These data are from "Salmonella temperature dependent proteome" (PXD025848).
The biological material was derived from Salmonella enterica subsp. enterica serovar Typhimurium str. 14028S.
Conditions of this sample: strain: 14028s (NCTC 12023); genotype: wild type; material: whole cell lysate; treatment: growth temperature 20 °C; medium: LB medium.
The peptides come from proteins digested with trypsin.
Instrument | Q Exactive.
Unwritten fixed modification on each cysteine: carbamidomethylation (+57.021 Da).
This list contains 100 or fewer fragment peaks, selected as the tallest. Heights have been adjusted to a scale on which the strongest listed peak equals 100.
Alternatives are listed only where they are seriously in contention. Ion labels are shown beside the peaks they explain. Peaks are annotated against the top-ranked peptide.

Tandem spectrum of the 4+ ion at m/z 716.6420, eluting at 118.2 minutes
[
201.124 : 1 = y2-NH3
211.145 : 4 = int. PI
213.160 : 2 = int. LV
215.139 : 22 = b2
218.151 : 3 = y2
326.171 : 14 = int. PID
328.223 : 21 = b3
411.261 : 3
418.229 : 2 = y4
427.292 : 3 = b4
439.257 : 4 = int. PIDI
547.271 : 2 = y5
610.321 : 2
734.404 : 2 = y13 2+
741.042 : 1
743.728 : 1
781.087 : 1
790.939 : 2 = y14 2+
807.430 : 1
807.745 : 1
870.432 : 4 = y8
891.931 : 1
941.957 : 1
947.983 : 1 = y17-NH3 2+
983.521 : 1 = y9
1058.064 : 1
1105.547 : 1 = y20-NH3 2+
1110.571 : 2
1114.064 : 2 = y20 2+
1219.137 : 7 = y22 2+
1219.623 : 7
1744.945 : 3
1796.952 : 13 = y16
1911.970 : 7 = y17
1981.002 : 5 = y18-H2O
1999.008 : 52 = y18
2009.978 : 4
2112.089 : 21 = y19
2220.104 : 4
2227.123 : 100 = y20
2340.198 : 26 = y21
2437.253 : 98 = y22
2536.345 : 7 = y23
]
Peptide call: TILVPIDISDSELTQRVISHVEAEAK
Confidence: 0.99
Mods: none
Matched intensity: 92%
Bond coverage: 16 of 25
Stretches of unproven order: T1-I2, S11-E12, T14-V17, S19-V21, A23-E24, A25-K26